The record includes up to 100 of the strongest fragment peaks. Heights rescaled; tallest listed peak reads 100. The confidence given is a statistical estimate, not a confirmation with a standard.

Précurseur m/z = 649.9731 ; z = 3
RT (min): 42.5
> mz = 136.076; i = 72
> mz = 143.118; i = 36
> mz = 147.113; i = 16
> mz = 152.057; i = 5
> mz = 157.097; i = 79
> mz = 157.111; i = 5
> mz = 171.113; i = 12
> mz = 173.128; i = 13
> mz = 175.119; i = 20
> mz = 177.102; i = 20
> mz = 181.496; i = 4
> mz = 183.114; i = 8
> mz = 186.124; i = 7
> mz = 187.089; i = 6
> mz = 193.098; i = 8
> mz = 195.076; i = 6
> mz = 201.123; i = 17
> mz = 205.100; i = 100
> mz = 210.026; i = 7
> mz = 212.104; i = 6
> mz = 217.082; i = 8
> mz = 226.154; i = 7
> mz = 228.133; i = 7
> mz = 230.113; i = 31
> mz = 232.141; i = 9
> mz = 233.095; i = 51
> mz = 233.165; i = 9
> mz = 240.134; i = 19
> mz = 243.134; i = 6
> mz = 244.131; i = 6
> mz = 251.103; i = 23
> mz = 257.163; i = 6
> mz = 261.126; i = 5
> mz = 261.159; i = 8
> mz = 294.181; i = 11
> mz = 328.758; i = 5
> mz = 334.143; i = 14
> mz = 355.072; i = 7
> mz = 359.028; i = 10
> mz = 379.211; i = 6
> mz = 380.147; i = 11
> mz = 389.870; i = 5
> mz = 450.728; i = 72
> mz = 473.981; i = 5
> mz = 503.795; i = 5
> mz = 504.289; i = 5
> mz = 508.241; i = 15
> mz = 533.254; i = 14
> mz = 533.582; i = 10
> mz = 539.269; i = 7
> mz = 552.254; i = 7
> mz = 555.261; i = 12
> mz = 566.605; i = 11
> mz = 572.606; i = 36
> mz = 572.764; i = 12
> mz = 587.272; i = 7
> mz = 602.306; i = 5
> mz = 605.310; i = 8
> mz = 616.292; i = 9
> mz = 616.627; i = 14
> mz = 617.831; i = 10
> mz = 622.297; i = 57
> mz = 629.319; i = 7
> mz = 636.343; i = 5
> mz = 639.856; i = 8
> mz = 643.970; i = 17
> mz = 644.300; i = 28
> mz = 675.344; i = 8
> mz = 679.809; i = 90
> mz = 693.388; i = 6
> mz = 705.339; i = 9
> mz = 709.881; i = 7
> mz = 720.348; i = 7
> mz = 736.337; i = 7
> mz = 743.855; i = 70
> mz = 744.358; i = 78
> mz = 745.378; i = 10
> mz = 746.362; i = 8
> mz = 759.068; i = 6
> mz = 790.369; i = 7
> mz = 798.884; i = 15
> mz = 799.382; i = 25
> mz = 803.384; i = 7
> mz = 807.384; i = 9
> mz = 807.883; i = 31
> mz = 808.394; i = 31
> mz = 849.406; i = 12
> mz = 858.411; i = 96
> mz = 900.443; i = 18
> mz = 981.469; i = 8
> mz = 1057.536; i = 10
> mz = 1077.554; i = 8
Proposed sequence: TMTQKDVEDMFSRFGR
Confidence: very strong, 99%
Chemical formula: C82H130N24O27S2 | Matched intensity: 56%
Peak assignments: 205.100 a2 | 858.411 y14^2 | 679.809 y11^2 | 744.358 y12^2 iso1 | 450.728 y7^2 | 743.855 y12^2 | 622.297 y10^2 | 233.095 b2 | 572.606 y14^3 | 807.883 y13^2 | 230.113 internal TQ | 644.300 precursor-17^3 | 799.382 y13-18^2 iso1 | 175.119 y1 | 900.443 y7 | 643.970 precursor-18^3 | 798.884 y13-18^2 | 508.241 y8^2 | 334.143 b3 | 616.627 y15^3 iso1 | 572.764 y9^2 | 849.406 y14-18^2 | 232.141 y2 | 616.292 y15^3 | 605.310 y5-17 | 244.131 internal KD | 212.104 internal TQ-18 | 379.211 y3

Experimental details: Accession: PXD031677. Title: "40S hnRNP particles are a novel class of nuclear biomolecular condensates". The sample was taken from Homo sapiens. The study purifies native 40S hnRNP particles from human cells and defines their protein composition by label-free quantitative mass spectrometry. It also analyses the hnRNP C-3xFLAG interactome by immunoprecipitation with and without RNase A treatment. The proteins had been digested by trypsin.